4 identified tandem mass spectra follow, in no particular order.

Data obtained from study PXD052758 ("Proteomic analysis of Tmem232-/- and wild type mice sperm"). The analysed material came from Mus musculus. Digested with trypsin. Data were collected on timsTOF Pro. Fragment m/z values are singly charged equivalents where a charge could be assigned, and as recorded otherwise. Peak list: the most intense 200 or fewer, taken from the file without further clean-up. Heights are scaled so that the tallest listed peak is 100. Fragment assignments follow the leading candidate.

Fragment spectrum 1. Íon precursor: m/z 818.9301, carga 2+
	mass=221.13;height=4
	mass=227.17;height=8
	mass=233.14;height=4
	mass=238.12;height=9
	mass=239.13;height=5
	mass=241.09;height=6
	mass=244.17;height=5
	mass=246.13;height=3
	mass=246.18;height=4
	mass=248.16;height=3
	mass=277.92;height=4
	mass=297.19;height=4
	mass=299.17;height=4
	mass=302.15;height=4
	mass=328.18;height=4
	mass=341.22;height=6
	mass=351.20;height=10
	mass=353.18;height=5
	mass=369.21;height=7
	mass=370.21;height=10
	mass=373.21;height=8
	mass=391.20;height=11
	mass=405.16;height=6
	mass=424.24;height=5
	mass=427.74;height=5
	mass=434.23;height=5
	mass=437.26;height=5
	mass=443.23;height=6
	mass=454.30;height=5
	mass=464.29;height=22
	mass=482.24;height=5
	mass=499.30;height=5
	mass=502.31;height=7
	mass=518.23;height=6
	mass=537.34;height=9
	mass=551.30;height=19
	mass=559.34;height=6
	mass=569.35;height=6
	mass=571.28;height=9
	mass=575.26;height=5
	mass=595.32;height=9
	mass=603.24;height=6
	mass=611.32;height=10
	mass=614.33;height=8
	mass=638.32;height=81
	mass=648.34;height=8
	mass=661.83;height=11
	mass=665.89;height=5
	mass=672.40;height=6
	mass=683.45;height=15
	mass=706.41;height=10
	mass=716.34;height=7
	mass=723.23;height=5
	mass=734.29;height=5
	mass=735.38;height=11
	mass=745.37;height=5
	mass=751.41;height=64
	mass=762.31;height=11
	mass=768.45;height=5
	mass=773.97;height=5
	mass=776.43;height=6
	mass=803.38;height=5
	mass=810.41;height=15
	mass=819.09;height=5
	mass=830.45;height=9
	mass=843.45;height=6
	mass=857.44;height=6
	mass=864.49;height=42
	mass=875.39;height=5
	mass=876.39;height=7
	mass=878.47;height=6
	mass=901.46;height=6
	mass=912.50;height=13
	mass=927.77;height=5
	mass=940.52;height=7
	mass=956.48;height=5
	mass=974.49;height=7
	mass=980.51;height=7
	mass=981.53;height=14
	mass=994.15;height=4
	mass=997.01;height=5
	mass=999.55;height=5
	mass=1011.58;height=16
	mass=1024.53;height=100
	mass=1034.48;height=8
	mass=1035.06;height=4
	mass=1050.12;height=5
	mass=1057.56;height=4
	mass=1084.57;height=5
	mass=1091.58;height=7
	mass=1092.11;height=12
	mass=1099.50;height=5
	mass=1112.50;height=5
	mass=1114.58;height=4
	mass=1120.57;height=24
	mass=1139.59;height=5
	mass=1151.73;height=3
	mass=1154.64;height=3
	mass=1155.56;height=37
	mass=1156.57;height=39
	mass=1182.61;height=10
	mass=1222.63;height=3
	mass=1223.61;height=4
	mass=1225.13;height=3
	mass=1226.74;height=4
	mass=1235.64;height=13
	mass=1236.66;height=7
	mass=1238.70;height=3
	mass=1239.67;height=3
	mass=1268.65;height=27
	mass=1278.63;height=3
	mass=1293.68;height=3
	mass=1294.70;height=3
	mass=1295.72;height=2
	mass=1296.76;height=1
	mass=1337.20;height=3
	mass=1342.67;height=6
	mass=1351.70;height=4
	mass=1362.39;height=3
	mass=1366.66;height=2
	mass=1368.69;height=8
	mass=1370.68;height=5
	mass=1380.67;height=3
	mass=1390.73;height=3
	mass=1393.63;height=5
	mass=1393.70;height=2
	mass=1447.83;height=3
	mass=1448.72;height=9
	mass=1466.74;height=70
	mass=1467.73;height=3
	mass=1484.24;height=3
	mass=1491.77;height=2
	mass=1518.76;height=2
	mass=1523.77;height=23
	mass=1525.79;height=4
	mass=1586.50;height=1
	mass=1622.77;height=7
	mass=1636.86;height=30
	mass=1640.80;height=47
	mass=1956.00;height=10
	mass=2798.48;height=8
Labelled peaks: y4 (551.30); y5 (638.32); y6 (751.41); y7 (864.49); y8 (1024.53); y9 (1155.56); y10 (1268.65); y12 (1466.74); y13 (1523.77); b4 (369.21); b9 (999.55); y7-NH3^2 (424.24); y11-H2O (1351.70); y12-H2O (1448.72); b4-H2O (351.20); b5-H2O (464.29); b6-H2O (595.32); b9-H2O (981.53); a4 (341.22); prec-NH3^2 (810.41); prec (1636.86); int(LMC(cam)) (405.16); y9 iso1 (1156.57); y12 iso1 (1467.73)
Leading candidate: LGPTLMC(cam)LLSTQFR
Match confidence: near certain, 99%
Next best: nothing close
Protein's organism: Mus musculus

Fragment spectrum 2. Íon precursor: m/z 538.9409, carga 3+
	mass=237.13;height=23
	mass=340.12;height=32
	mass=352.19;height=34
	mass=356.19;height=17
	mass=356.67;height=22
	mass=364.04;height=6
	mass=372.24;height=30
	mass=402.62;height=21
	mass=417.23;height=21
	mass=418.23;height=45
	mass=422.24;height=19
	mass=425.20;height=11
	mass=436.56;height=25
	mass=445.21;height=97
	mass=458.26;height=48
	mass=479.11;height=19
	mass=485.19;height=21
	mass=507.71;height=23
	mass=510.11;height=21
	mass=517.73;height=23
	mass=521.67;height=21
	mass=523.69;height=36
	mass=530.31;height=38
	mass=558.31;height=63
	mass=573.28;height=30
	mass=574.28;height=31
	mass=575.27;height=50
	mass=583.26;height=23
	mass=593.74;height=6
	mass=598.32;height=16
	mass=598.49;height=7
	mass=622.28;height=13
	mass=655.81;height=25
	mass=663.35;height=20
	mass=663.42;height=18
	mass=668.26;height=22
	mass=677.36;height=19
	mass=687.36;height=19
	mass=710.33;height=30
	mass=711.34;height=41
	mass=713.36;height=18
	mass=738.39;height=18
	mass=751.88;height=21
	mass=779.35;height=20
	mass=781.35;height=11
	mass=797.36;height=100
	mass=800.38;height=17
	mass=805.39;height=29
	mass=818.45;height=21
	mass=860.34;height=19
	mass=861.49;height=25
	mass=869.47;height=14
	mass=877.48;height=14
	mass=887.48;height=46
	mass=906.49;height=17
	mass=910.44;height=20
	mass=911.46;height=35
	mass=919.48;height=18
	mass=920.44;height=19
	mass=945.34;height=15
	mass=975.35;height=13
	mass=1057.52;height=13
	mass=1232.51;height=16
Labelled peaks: y3 (458.26); y4 (573.28); y5 (710.33); y6 (797.36); y7 (910.44); y8 (1057.52); y10^3 (436.56); b4 (445.21); b5 (558.31); b7 (818.45); y6-H2O (779.35); b6-H2O (687.36); b8-H2O (887.48); a4 (417.23); a5 (530.31); int(SHD) (340.12)
Leading candidate: (pyro)-QPVHIFLSHDWPR
Match confidence: near certain, 99%
Next best: nothing close
Protein's organism: Mus musculus

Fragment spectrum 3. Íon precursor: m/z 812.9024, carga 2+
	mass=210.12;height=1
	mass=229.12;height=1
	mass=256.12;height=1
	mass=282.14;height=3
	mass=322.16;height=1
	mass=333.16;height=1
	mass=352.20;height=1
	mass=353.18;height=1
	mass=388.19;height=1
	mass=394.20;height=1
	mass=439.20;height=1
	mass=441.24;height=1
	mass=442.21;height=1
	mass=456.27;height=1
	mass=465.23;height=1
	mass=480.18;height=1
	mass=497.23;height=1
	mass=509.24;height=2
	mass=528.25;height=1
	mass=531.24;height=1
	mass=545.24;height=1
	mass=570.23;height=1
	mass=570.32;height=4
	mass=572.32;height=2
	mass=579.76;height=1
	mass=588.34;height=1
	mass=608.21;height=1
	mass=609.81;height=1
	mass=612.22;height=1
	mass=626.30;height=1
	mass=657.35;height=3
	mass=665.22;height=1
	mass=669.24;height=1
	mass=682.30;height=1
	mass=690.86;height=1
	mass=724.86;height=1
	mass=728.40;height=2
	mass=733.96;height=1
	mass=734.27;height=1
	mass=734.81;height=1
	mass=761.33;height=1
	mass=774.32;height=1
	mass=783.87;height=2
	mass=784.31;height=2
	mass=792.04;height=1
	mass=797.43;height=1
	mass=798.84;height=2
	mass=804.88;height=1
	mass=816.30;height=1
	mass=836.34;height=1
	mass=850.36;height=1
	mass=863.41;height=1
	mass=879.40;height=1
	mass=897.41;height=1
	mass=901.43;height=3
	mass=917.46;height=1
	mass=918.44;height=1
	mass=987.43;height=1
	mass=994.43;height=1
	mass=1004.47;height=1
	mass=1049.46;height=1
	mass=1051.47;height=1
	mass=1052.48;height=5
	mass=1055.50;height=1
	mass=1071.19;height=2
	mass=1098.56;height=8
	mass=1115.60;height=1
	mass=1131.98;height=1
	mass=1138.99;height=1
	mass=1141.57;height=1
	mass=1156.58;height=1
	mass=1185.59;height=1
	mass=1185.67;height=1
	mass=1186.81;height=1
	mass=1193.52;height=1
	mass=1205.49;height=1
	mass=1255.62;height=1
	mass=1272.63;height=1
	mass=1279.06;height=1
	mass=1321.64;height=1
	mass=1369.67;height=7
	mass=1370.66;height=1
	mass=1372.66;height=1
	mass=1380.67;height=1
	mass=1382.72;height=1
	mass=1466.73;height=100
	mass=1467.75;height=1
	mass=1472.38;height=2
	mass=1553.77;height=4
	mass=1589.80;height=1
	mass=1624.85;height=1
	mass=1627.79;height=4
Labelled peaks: y6 (570.32); y7 (657.35); y8 (728.40); y11 (1098.56); y12 (1185.59); y13 (1272.63); y14 (1369.67); y15 (1466.73); y16 (1553.77); b4 (353.18); b8 (784.31); b9 (897.41); y13-NH3 (1255.62); y15-H2O^2 (724.86); b6-H2O (509.24); b9-H2O (879.40); int(SPP) (282.14); int(PC(cam)LA) (442.21); int(PC(cam)LASP) (626.30)
Leading candidate: ASPPSSPC(cam)LASPGPTAK
Match confidence: near certain, 99%
Next best: nothing close
Protein's organism: Mus musculus

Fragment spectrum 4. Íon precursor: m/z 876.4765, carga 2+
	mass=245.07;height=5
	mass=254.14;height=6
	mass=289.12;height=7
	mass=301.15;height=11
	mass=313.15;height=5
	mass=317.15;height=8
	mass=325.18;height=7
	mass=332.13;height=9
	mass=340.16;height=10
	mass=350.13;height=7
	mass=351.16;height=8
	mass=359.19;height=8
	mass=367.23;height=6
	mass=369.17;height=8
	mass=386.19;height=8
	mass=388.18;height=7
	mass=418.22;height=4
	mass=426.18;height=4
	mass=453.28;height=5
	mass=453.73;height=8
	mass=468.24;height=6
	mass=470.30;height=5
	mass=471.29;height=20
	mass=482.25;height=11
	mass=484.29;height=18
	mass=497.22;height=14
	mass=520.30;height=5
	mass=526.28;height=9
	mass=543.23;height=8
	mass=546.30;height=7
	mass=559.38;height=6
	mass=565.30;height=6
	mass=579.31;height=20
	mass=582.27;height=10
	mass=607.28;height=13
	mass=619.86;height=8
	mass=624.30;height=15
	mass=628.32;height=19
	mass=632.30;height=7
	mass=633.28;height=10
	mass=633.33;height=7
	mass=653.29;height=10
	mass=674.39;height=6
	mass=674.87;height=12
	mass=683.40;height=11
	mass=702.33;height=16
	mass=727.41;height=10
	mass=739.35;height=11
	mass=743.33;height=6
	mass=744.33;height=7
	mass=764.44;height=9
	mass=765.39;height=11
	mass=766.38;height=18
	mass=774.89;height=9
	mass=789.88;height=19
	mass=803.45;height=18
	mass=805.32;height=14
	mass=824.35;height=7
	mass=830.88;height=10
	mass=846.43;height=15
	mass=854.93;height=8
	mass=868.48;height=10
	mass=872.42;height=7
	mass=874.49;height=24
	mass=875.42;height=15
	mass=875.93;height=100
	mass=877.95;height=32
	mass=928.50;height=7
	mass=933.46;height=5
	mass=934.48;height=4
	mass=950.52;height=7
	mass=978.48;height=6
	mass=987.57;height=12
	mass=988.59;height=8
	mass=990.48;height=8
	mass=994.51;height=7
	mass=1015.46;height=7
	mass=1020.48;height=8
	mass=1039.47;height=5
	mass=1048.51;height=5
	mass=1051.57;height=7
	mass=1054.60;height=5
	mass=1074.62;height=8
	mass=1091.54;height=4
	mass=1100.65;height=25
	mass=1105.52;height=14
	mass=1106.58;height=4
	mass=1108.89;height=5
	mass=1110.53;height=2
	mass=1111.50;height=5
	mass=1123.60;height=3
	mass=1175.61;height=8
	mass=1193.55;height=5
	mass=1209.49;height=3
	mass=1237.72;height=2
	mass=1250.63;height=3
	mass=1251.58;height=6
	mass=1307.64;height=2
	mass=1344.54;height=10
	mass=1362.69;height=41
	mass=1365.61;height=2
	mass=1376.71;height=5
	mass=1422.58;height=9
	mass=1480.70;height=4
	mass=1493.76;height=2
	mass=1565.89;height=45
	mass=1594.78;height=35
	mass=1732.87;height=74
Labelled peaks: y5 (559.38); y7 (803.45); y8 (874.49); y9 (987.57); y10 (1100.65); y11 (1237.72); y12^2 (683.40); y14 (1565.89); b7 (765.39); y12-H2O^2 (674.39); y12-NH3^2 (674.87); b4-H2O (369.17)
Leading candidate: ADLSQHILAEDVTVLK
Match confidence: very likely, 90%
Next best: nothing close
Protein's organism: Mus musculus